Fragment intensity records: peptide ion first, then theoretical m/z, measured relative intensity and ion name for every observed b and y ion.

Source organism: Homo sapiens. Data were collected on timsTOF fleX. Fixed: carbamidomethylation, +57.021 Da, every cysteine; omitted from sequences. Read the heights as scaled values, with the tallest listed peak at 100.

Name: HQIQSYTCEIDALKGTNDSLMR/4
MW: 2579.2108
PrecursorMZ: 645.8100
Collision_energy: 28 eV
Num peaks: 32
297.653 27 b5(2+)
419.243 17 y3
429.709 46 b7(2+)
506.276 12 y4
507.267 29 b4
511.258 64 y9(2+)
567.800 50 y10(2+)
574.245 24 b9(2+)
594.299 40 b5
603.319 23 y11(2+)
630.788 33 b10(2+)
660.832 100 y12(2+)
688.301 26 b11(2+)
717.375 86 y13(2+)
723.820 45 b12(2+)
735.345 25 y6
757.363 20 b6
781.896 25 y14(2+)
836.393 18 y7
858.410 22 b7
861.911 35 y15(2+)
893.415 21 y8
912.435 4 y16(2+)
993.967 10 y17(2+)
1018.441 14 b8
1021.510 22 y9
1037.979 28 b18(2+)
1081.495 27 b19(2+)
1147.484 20 b9
1203.557 20 b21(2+)
1205.631 9 y11
1446.632 13 b12

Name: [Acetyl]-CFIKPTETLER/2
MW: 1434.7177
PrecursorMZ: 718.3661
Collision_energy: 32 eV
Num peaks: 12
304.162 14 y2
417.246 15 y3
518.293 10 y4
688.349 13 b5
789.396 6 b6
845.436 14 y7
918.439 47 b7
973.531 8 y8
1019.487 100 b8
1132.571 57 b9
1233.684 9 y10
1261.613 7 b10

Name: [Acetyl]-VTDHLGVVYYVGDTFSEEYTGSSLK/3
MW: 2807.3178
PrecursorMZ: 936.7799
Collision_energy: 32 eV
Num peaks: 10
592.330 75 y6
781.380 53 b14(2+)
898.430 84 b16(2+)
962.952 100 b17(2+)
1101.018 75 y20(2+)
1109.005 68 b19(2+)
1157.560 53 y21(2+)
1159.529 52 b20(2+)
1231.555 75 b22(2+)
1247.579 96 y11

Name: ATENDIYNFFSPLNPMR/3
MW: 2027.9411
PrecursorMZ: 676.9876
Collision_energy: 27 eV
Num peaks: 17
364.200 100 y6(2+)
403.212 21 y3
407.716 67 y7(2+)
517.255 29 y4
531.205 13 b5
611.805 48 y10(2+)
630.339 15 y5
644.289 13 b6
727.392 60 y6
807.352 27 b7
814.424 56 y7
921.395 35 b8
961.492 48 y8
1068.463 62 b9
1108.561 26 y9
1222.604 23 y10
1302.564 22 b11

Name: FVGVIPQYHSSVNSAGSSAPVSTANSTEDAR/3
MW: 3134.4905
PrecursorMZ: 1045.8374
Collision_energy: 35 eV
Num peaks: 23
403.234 90 b4
490.226 83 y4
516.318 55 b5
624.297 11 y12(2+)
775.358 83 y16(2+)
792.348 59 y7
854.393 46 y18(2+)
863.385 23 y8
911.414 66 y19(2+)
944.963 95 b19(2+)
964.433 29 y9
1051.465 62 y10
1086.540 73 b22(2+)
1137.063 61 b23(2+)
1150.533 54 y11
1229.604 67 b25(2+)
1247.586 15 y12
1262.071 100 y25(2+)
1310.597 38 y26(2+)
1318.623 22 y13
1367.139 54 y27(2+)
1445.678 30 b29(2+)
1549.709 13 y16

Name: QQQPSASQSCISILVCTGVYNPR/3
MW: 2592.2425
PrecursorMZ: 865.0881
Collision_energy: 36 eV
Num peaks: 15
386.215 73 y3
483.727 25 y8(2+)
569.268 9 b5
646.345 57 y11(2+)
648.346 36 y5
705.368 100 y6
855.396 22 b8
869.934 79 y15(2+)
966.446 51 y8
1065.515 37 y9
1105.041 64 y20(2+)
1178.599 35 y10
1291.683 66 y11
1302.574 28 b12
1415.658 15 b13

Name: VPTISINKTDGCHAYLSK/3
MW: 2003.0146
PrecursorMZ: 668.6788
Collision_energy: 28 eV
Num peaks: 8
298.176 64 b3
797.388 58 y14(2+)
829.404 72 b15(2+)
885.946 86 b16(2+)
904.454 100 y16(2+)
935.440 26 y8
952.980 26 y17(2+)
1286.641 42 b12

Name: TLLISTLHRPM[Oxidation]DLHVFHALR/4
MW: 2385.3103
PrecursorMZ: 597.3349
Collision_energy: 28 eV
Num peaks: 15
328.223 29 b3
359.240 99 y3
371.722 100 y6(2+)
440.251 75 y7(2+)
440.269 74 b8(2+)
496.299 63 y4
496.793 90 y8(2+)
528.339 56 b5
643.367 77 y5
742.436 36 y6
754.401 49 y12(2+)
879.473 49 y14(2+)
879.495 23 y7
973.513 66 y16(2+)
992.579 31 y8

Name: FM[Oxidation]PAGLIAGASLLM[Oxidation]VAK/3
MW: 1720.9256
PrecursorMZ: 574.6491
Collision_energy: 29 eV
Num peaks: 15
424.749 68 y8(2+)
463.201 38 b4
520.222 72 b5
577.338 96 y5
633.307 50 b6
690.422 51 y6
714.418 88 y15(2+)
746.391 65 b7
777.454 100 y7
817.428 58 b8
848.491 37 y8
874.449 44 b9
905.512 45 y9
976.550 59 y10
1089.634 34 y11

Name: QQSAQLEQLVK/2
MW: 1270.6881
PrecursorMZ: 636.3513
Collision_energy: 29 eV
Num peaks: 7
487.324 12 y4
616.366 65 y5
729.451 65 y6
785.379 44 b7
857.509 100 y7
928.546 76 y8
1015.578 85 y9

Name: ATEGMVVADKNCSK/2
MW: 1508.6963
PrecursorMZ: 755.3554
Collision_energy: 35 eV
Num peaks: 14
234.145 44 y2
394.175 43 y3
490.197 69 b5
508.218 74 y4
589.265 89 b6
636.313 100 y5
688.333 50 b7
751.340 48 y6
822.377 86 y7
874.398 49 b9
921.446 51 y8
1020.514 42 y9
1151.555 50 y10
1208.576 11 y11

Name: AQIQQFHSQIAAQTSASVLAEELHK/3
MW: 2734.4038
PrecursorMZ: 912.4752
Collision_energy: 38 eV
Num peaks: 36
470.735 100 b8(2+)
526.298 54 y4
534.765 48 b9(2+)
569.304 77 b5
591.307 71 b10(2+)
592.320 41 y11(2+)
626.825 48 b11(2+)
642.843 60 y12(2+)
655.341 62 y5
662.344 25 b12(2+)
716.373 41 b6
726.373 53 b13(2+)
726.378 39 y6
776.897 57 b14(2+)
777.910 46 y15(2+)
820.413 68 b15(2+)
839.462 50 y7
853.432 45 b7
938.531 10 y8
941.997 39 y18(2+)
1005.524 55 b19(2+)
1010.527 10 y19(2+)
1025.563 51 y9
1068.522 28 b9
1084.061 62 y20(2+)
1096.600 9 y10
1148.090 46 y21(2+)
1181.606 16 b10
1183.632 19 y11
1252.643 18 b11
1268.661 71 y23(2+)
1284.679 16 y12
1295.156 68 b24(2+)
1323.680 10 b12
1412.738 9 y13
1451.739 10 b13

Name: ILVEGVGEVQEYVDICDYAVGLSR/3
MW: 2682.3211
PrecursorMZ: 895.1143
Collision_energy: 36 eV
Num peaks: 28
227.175 97 b2
262.151 74 y2
326.244 84 b3
432.257 66 y4
512.308 62 b5
520.745 24 y9(2+)
531.325 48 y5
602.362 100 y6
611.376 58 b6
684.335 85 y12(2+)
765.425 56 y7
765.867 66 y13(2+)
797.440 46 b8
830.388 57 y14(2+)
880.452 62 y8
894.417 90 y15(2+)
896.509 51 b9
943.951 77 y16(2+)
1024.567 41 b10
1040.483 66 y9
1153.567 64 y10
1153.610 37 b11
1268.594 42 y11
1316.673 62 b12
1367.662 56 y12
1415.742 13 b13
1530.726 27 y13
1530.769 48 b14